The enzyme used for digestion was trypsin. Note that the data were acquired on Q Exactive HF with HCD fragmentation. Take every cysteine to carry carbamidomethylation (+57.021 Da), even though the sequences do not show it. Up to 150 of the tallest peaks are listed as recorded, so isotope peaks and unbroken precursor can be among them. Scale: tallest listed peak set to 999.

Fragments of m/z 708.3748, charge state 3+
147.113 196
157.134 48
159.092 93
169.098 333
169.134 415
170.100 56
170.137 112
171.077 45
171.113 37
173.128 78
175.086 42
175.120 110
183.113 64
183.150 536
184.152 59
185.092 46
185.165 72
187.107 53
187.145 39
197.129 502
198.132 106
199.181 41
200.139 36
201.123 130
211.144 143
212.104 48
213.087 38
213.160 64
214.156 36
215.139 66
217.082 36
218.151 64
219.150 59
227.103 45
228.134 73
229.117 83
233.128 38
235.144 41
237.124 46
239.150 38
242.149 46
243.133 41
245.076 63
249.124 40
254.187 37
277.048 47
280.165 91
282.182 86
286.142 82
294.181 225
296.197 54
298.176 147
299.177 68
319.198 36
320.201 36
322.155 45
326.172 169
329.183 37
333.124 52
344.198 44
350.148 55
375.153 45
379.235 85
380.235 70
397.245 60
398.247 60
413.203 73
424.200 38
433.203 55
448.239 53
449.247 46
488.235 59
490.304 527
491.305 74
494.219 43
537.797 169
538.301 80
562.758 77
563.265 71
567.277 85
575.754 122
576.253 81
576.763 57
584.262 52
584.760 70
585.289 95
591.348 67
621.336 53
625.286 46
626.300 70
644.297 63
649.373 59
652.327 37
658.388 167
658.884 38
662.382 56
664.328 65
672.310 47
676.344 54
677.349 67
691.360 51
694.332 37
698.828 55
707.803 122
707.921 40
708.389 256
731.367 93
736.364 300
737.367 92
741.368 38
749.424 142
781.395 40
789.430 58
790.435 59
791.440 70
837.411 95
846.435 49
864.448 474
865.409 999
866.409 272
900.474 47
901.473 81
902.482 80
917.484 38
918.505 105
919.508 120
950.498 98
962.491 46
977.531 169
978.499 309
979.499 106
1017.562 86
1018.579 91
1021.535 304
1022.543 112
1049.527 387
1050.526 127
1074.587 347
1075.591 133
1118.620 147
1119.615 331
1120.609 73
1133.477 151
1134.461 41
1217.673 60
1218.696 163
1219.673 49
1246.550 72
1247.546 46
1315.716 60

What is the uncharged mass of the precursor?
2122.103 Da, which is the difference m/z − 1.00728 multiplied by 3.

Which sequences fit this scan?
  VRTYTDEIAPIDSATPVFK (very high)

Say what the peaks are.
y1 +K (147.11) | y2 +F (294.18) | y3^2 +V (197.13) | y4 +P (490.30) | y5 +T (591.35) | y6 +A (662.38) | y7 +S (749.42) | y8 +D (864.45) | y9 +I (977.53) | y10 +P (1074.59) | y10^2 (537.80) | b5 (621.34) | b6 +D (736.36) | b7 +E (865.41) | b7^2 (433.20) | b8 +I (978.50) | b9 +A (1049.53) | b13^2 (731.37) | y8-H2O (846.44) | b2-NH3 (239.15) | b7-H2O^2 (424.20) | a7 (837.41) | a8 (950.50) | a9 (1021.54) | internal AP (169.10) | internal PI-CO (183.15) | internal ID-CO (201.12) | internal PI (211.14) | internal EI-CO (215.14) | internal TD (217.08) | internal ID (229.12) | internal EI (243.13) | internal DE (245.08) | internal TPV-H2O (280.17) | internal IAP (282.18) | internal TPV (298.18) | internal PID (326.17) | internal PVF (344.20) | internal DSAT (375.15) | internal PIDS (413.20) | internal PIDSAT (585.29) | internal AP+i (170.10) | internal PI-CO+i (184.15) | internal TPV+i (299.18) | y4+i (491.31) | y10^2+i (538.30) | b6+i (737.37) | b7+i (866.41) | b8+i (979.50) | a9+i (1022.54) | b9+i (1050.53) | y10+i (1075.59)
Probable co-eluting peptide: VPVTVQLLDETAK [z=2] - y2 (218.15) | b3 (296.20) | y3 (319.20) | b4 (397.25) | y4 (448.24) | y5 (563.27)